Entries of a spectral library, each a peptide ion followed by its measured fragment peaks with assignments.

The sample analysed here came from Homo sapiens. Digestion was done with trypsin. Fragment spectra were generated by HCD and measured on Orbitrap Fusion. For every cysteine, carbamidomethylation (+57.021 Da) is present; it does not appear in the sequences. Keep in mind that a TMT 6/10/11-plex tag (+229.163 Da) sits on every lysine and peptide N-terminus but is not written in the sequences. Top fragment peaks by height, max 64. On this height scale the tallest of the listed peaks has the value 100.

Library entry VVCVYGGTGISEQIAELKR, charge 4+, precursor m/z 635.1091
120.081 18
133.043 13 immonium C(cam)
136.075 100 immonium Y
143.118 4
159.091 11
175.119 10 y1+
198.087 6
226.270 9
230.170 31 whole tag
248.181 7
255.110 5
273.119 3 int(GGTG)
294.674 4
301.244 4 a1+
329.238 11 b1+
376.275 25
387.750 3 y4++
428.306 18 b2+
433.297 4
436.779 5
445.336 6
463.304 3
479.315 3
479.820 3 y6++
489.360 4
493.326 8
497.328 13
539.339 9
542.859 10
543.847 10 y7++
560.340 6 a3+
574.339 4
588.336 44 b3+
590.331 4
596.390 5
600.374 6
608.367 5 y8++
619.861 3
651.882 26 y9++
654.366 7
659.410 10 a4+
687.405 35 b4+
708.425 8 y10++
736.932 15 y11++
772.470 3
787.455 5 y12++
801.438 3
815.965 6 y13++
816.481 6
828.509 4 y5-NH3+
835.476 8 y14-H2O++
836.424 6
837.408 5
843.475 5
844.478 19 y14++
845.519 10
850.469 5 b5+
873.525 3
907.495 3 b6+
917.512 4 y15-NH3++
926.014 6 y15++
958.618 4 y6+
1302.761 6 y9+
1303.749 4
How sure: 0.99